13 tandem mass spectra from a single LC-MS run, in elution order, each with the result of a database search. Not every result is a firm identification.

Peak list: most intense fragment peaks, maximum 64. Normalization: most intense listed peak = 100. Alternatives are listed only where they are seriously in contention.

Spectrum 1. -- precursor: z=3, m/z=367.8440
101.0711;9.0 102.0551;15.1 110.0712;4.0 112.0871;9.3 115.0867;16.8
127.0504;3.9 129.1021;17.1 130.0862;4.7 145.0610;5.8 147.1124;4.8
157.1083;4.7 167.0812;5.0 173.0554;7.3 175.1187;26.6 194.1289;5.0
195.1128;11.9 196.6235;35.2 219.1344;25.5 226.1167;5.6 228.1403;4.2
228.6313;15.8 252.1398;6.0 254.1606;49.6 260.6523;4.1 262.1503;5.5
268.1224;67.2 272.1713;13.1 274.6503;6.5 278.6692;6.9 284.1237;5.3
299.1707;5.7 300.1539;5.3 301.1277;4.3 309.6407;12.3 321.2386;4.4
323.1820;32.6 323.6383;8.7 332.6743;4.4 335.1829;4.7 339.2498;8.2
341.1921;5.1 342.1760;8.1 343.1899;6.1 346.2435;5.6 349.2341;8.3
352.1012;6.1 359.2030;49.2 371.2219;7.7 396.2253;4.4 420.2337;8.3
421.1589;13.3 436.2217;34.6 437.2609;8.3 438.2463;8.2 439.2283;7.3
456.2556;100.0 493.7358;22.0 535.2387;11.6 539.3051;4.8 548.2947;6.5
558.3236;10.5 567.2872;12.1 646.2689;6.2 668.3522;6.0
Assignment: ESKDGEPSPR - leaning
Labelled peaks:
102.0551  a1
112.0871  imm R-NH3
157.1083  y1-H2O
175.1187  y1
228.6313  y4 2+
254.1606  y2-H2O
272.1713  y2
284.1237  internal GEP
323.6383  b6 2+
341.1921  y3-H2O
342.1760  y3-NH3
359.2030  y3
438.2463  y4-H2O
439.2283  y4-NH3
456.2556  y4
567.2872  y5-H2O
646.2689  b6

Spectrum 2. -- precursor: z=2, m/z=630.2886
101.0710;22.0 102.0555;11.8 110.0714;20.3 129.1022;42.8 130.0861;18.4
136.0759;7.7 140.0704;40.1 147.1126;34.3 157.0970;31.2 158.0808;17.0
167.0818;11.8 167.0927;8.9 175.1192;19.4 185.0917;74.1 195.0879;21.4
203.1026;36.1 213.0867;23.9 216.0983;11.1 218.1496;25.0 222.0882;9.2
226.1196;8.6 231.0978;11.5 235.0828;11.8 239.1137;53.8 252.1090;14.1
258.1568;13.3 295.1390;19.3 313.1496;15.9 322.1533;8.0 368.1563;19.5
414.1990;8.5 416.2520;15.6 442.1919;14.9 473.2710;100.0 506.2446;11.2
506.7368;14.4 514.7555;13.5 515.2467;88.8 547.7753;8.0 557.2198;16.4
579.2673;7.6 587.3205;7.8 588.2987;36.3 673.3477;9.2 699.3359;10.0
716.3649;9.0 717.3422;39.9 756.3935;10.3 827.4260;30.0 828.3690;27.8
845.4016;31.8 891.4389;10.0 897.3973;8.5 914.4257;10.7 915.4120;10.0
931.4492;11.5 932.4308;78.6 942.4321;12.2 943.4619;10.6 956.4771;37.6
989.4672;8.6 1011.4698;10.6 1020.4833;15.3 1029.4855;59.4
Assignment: unknown

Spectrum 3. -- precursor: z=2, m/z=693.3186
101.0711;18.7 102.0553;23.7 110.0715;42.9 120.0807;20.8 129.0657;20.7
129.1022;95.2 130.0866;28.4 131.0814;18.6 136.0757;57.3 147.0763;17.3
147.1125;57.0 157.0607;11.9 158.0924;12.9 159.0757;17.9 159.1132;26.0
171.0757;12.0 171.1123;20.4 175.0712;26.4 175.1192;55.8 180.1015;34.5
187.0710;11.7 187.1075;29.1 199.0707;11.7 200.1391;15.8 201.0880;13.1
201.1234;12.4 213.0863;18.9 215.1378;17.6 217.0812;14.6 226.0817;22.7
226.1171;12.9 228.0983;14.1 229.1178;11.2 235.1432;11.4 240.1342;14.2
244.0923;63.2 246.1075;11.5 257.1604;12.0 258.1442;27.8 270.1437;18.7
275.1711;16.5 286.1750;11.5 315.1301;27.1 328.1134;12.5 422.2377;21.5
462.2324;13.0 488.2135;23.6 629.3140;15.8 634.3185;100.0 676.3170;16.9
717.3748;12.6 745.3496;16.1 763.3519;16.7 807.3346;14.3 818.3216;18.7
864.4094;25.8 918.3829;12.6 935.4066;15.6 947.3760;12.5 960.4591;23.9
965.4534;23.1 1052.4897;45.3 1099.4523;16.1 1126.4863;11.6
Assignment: unknown

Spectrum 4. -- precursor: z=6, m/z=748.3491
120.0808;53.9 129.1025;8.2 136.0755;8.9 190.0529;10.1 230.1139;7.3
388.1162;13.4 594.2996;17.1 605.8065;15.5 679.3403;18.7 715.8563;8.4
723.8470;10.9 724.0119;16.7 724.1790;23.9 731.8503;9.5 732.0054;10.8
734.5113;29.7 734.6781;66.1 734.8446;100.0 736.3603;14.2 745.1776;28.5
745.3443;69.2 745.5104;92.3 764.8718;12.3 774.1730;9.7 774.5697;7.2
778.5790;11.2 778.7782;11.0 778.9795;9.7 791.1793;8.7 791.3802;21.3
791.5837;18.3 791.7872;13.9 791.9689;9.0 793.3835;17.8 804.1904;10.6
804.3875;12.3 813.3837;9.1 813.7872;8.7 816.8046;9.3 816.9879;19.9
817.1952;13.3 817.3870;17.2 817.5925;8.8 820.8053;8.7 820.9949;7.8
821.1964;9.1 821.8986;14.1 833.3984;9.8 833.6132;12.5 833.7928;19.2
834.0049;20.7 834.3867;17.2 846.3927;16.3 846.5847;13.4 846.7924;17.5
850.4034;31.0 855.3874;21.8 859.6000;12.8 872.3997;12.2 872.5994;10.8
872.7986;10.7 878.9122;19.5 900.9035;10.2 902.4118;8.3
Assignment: unknown

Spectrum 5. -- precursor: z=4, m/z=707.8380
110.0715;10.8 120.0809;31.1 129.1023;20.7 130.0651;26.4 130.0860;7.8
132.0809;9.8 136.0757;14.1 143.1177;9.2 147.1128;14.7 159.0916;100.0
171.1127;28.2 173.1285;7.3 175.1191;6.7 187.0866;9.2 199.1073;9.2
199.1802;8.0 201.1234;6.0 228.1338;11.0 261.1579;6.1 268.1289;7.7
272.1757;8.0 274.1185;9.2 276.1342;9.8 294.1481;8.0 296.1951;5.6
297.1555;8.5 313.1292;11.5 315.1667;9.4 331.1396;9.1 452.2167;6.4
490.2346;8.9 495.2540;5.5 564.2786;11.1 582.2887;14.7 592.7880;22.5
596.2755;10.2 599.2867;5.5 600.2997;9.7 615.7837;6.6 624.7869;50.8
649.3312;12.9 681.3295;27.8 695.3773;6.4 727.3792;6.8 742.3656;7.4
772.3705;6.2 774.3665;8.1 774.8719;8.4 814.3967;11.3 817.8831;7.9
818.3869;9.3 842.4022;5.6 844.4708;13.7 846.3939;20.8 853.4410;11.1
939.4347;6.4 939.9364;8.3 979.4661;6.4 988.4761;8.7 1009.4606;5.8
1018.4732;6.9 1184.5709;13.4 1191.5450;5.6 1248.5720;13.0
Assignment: none found

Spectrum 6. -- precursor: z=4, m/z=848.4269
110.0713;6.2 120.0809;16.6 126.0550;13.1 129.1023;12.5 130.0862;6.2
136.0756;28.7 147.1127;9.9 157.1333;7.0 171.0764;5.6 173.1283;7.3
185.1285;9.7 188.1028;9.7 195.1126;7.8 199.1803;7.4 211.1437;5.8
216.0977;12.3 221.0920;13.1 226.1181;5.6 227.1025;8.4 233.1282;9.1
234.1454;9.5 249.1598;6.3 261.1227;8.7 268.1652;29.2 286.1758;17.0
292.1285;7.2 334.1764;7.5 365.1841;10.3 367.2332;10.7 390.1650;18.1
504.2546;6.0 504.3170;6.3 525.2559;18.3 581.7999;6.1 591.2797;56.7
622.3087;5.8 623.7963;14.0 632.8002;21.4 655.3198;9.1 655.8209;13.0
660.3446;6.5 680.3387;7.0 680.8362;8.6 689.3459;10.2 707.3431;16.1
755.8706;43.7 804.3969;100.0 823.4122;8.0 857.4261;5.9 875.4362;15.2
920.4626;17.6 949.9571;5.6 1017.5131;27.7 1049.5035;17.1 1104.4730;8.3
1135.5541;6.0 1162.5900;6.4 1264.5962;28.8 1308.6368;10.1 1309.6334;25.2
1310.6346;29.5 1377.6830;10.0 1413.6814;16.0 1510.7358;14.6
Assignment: no peptide assigned

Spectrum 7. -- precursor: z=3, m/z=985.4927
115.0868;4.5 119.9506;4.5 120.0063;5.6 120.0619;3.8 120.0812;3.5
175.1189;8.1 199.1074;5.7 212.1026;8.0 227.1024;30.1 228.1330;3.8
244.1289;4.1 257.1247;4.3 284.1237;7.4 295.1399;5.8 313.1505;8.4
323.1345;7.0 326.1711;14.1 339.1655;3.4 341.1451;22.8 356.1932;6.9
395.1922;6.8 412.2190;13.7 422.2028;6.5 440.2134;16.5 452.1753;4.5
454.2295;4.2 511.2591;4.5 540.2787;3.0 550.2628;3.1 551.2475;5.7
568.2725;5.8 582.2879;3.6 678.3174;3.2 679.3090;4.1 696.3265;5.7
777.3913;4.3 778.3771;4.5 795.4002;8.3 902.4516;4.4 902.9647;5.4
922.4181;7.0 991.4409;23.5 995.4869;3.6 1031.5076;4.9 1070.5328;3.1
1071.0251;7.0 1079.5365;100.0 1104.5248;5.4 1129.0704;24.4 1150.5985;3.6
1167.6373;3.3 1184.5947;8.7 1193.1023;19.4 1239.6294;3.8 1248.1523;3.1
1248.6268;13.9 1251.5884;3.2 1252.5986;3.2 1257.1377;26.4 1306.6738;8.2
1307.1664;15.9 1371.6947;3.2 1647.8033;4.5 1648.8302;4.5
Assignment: no peptide assigned

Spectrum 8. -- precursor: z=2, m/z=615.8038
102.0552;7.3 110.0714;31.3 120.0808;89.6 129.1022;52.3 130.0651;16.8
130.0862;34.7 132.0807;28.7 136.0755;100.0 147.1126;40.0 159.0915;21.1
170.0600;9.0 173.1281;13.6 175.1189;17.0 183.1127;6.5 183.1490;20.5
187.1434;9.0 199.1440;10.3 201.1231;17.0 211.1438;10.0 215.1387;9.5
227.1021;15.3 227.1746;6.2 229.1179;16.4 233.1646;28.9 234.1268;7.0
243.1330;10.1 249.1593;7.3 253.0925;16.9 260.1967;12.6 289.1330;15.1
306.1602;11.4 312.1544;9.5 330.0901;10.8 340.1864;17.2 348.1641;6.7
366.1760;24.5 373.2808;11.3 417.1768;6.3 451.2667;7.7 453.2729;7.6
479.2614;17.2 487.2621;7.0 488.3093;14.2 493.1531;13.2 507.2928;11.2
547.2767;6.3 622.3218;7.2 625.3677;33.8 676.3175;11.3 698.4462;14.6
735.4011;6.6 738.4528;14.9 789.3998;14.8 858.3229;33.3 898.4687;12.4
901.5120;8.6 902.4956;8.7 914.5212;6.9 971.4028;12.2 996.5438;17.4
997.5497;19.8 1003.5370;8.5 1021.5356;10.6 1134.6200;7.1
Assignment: TDEHDLM[+15.9949]LLK - tentative
Labelled peaks:
102.0552  imm E
110.0714  imm H
129.1022  y1-H2O
130.0862  y1-NH3
147.1126  y1
260.1967  y2
373.2808  y3
858.3229  b7

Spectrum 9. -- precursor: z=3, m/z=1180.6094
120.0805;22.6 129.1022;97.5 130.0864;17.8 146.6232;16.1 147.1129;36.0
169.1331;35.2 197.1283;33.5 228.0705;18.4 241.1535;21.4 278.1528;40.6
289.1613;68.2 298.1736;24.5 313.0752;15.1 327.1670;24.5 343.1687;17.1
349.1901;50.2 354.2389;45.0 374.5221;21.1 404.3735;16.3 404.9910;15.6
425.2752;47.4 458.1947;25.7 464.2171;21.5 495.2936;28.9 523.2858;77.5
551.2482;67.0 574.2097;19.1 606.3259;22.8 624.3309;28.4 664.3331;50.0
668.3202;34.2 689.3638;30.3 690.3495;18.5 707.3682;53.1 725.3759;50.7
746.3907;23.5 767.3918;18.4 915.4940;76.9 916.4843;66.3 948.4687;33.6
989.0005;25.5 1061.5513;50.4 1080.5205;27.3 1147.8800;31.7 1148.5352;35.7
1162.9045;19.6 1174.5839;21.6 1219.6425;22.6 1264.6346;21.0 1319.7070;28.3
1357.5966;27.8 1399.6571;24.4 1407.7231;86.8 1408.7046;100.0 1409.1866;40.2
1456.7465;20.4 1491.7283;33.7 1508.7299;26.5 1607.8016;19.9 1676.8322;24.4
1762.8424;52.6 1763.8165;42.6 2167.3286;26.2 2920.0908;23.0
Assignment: unknown

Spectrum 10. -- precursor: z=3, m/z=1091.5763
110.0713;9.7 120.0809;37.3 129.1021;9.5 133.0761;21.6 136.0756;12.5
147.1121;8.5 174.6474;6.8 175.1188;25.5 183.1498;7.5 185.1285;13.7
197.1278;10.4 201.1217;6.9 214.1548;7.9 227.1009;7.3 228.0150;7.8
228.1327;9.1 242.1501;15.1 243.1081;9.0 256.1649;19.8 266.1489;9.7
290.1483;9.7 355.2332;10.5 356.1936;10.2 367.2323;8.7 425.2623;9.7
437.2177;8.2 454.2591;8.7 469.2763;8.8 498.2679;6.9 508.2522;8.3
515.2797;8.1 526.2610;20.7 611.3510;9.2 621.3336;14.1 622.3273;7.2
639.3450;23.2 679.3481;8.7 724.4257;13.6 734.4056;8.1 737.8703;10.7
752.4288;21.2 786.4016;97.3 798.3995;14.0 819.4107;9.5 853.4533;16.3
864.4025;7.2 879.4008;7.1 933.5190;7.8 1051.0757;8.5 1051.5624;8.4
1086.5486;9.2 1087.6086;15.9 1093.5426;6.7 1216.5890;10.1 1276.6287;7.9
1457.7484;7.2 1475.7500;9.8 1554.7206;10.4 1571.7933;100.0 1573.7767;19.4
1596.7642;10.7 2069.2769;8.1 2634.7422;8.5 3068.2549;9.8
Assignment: IAAFFAESLPSVGGQIIPPAGYFSQVAEHIR - fairly confident
Precursor mass error: +1.2 ppm
Explained intensity: 55%
Source protein: 5-phosphohydroxy-L-lysine phospho-lyase (PHYKPL, Q8IUZ5)
Organism: Homo sapiens
Labelled peaks:
110.0713  imm H
120.0809  imm F
136.0756  imm Y
175.1188  y1
185.1285  b2
201.1217  internal SL
214.1548  internal QI-CO
228.1327  internal QV
242.1501  internal QI
243.1081  internal GGQ
256.1649  b3
266.1489  internal PPA
290.1483  internal AAF
355.2332  internal QII
356.1936  internal GGQI
425.2623  y3
437.2177  internal AAFF
526.2610  internal PSVGGQ
621.3336  b6
737.8703  y13 2+
786.4016  y14 2+
819.4107  b8-H2O
1457.7484  b15-H2O
1475.7500  b15
1571.7933  y14

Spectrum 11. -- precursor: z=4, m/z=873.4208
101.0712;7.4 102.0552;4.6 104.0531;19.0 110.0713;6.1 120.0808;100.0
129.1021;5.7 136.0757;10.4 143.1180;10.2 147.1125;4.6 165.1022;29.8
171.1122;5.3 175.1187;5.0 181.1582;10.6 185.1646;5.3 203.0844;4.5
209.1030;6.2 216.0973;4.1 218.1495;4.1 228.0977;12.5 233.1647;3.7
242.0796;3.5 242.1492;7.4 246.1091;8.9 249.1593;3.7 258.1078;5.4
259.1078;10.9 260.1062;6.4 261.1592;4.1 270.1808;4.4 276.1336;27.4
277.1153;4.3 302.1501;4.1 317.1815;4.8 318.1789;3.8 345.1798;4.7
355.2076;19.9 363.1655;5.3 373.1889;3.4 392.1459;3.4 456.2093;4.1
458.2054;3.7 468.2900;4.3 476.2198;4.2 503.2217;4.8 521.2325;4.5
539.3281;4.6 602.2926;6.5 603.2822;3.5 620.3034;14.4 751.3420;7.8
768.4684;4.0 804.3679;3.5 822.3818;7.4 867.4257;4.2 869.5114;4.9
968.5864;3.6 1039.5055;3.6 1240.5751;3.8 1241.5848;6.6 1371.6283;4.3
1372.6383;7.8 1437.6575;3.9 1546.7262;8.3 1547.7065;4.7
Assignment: no peptide assigned

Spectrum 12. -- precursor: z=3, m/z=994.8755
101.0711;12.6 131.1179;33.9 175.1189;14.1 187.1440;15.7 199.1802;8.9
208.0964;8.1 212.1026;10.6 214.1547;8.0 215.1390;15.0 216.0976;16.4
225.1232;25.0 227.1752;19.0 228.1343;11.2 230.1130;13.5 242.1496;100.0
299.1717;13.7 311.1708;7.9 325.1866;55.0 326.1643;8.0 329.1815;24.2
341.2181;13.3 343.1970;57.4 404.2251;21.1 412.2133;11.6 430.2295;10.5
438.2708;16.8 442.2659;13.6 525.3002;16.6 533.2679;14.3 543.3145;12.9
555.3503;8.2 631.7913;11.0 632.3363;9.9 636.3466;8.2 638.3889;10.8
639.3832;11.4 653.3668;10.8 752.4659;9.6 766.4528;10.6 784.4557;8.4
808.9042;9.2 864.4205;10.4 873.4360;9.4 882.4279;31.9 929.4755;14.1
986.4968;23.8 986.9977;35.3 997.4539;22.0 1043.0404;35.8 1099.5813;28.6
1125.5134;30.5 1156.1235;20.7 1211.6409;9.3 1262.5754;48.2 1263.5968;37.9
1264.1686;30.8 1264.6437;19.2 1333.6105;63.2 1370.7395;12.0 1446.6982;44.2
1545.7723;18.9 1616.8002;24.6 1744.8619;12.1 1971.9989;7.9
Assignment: none found

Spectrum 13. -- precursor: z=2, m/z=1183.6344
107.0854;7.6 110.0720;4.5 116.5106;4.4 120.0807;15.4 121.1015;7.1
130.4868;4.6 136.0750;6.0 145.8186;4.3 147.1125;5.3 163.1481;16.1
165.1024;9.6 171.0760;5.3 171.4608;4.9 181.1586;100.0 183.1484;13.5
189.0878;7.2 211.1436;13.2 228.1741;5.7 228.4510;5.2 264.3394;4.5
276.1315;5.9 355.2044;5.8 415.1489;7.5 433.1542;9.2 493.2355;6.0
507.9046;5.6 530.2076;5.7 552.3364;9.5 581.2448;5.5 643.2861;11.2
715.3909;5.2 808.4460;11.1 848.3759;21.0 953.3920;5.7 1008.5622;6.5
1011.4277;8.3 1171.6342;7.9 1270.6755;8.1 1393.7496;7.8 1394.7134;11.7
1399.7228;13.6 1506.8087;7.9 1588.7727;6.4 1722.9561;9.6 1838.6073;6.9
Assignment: not identified

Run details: The sample derives from Homo sapiens. Androgen-sensitive VCaP prostate cancer cells were stimulated with the synthetic androgen R1881 and treated with the AR antagonist darolutamide, and profiled by label-free proteomics at two time points. The study compares protein responses with transcript responses to androgen stimulation and AR inhibition. Conditions of this sample: strain: VCaP; material: prostate cancer cell line. Digestion enzyme: trypsin. Measured on Q Exactive Plus (HCD).